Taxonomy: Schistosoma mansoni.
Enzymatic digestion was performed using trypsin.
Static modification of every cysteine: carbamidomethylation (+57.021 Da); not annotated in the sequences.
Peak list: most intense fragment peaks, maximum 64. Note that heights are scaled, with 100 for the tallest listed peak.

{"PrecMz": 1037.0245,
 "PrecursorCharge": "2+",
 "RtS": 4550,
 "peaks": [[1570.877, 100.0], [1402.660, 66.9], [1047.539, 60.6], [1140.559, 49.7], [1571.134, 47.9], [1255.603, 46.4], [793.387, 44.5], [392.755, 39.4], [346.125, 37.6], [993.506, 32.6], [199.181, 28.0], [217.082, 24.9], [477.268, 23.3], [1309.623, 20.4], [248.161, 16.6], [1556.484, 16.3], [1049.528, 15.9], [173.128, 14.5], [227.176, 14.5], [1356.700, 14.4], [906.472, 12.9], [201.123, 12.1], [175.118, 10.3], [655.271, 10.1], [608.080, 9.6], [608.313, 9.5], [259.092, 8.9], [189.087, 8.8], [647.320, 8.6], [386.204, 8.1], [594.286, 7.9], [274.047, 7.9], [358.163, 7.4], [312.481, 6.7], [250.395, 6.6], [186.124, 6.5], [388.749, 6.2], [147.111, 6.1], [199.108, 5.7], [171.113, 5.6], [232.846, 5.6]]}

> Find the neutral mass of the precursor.
The value is 2072.034 Da, the product of (m/z − 1.00728) and 2.

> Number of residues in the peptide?
It contains 18 residues.

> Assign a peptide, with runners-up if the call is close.
  LLSEEVFDFSLGQMTQTK (0.90)

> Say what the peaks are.
y12	1402.66
y10	1140.56
y11	1255.60
y7	793.39
int(SEE)	346.13
y9	993.51
a2	199.18
y4	477.27
y2	248.16
b2	227.18
y8	906.47
y5	608.31
int(SLGQ)	386.20
int(EEV)	358.16
y1	147.11

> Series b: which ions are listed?
b2.

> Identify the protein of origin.
Exportin-1 (A0A3Q0KKU4), residues 175 to 192.